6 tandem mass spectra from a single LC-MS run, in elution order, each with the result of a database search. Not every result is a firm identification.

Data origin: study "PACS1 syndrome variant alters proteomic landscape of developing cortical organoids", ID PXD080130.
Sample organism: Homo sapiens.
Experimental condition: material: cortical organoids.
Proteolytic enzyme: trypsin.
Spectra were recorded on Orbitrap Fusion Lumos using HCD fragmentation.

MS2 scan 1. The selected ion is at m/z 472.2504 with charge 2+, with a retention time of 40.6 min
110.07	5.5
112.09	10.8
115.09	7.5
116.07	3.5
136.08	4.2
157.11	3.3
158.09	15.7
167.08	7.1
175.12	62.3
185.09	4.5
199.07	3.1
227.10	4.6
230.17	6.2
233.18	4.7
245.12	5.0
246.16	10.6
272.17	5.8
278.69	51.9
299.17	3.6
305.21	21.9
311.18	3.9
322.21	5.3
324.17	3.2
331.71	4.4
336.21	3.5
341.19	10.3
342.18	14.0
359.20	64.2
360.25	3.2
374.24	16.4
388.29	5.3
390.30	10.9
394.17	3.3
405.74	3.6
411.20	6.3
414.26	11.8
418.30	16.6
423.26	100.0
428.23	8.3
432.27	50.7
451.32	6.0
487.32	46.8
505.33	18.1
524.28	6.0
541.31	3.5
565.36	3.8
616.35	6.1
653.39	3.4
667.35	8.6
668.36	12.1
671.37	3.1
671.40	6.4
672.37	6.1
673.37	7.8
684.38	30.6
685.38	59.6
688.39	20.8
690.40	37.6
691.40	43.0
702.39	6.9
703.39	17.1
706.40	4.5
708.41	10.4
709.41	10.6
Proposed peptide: unknown

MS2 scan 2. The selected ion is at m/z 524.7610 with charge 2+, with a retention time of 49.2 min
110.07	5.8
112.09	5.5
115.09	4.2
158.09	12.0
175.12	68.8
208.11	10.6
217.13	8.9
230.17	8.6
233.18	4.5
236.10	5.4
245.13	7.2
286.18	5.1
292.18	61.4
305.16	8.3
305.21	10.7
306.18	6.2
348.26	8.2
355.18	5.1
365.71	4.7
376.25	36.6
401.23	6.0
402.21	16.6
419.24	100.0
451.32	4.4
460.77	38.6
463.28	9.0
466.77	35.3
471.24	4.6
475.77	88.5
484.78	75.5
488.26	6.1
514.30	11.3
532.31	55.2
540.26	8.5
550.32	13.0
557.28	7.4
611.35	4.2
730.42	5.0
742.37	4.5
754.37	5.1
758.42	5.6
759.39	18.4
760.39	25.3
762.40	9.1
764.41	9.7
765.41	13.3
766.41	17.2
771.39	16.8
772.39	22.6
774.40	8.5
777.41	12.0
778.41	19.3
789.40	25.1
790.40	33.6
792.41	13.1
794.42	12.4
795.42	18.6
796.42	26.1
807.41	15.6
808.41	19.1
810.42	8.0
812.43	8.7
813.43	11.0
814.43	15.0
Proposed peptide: no reliable match

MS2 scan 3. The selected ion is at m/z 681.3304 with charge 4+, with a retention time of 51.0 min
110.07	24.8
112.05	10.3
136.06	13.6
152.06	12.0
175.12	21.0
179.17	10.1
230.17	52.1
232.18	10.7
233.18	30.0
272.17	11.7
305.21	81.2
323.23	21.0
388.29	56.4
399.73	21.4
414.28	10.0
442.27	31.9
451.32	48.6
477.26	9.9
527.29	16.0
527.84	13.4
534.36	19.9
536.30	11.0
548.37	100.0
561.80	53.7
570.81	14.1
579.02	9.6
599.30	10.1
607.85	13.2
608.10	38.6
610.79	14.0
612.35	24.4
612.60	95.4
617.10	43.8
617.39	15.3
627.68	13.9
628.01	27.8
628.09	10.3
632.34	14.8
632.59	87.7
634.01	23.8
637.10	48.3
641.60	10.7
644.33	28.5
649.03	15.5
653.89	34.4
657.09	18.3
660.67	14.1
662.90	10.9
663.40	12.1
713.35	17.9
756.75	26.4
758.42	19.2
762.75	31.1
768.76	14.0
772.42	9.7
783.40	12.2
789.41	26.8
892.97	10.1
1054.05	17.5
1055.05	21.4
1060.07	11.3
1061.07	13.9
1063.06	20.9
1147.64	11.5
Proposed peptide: no confident match

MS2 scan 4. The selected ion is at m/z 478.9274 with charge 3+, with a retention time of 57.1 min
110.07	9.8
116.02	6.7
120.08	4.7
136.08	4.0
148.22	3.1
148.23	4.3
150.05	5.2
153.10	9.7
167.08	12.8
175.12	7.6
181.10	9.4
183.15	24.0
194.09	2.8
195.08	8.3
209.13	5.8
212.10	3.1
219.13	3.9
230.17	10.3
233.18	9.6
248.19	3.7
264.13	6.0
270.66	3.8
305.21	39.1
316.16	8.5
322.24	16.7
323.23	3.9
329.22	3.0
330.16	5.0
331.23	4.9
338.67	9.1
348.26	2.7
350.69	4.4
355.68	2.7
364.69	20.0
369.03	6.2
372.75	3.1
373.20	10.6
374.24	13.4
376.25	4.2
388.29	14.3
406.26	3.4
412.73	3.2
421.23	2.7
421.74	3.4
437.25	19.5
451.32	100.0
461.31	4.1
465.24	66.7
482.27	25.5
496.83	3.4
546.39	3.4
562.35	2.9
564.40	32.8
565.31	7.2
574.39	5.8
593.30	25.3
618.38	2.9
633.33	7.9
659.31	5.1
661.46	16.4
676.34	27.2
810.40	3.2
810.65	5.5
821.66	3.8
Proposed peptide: no peptide assigned

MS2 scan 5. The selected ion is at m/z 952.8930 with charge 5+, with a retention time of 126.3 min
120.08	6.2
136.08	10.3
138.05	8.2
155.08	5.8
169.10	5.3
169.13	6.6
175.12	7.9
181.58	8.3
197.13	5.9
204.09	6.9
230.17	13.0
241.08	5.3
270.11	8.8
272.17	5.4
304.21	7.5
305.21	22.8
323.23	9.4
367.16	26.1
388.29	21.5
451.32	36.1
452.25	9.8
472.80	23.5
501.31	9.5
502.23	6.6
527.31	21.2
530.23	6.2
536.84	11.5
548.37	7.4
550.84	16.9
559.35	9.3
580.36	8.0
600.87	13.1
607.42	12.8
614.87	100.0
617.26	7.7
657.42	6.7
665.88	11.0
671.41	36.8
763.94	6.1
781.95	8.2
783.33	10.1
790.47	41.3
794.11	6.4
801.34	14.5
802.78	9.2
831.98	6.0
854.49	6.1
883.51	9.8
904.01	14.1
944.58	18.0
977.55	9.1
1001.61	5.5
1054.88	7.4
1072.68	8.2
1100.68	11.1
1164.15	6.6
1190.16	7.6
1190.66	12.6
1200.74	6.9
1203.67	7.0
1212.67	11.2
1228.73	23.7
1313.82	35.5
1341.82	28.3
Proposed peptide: not identified

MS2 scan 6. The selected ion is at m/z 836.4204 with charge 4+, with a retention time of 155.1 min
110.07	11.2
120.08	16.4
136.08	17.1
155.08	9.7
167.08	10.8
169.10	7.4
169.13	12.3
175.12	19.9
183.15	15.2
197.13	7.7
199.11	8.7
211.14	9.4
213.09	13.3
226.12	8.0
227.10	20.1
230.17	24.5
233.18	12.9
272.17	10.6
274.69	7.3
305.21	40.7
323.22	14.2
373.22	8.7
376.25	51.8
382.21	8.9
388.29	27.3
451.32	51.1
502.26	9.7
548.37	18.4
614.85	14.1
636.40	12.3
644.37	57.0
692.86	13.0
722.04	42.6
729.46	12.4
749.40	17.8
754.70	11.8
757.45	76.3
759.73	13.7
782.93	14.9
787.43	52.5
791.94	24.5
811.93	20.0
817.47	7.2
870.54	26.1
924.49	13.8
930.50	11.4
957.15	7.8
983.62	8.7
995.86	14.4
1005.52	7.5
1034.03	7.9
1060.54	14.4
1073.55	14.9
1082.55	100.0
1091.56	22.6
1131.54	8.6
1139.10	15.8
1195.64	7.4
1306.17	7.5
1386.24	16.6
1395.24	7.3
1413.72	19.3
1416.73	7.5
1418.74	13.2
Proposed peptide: not identified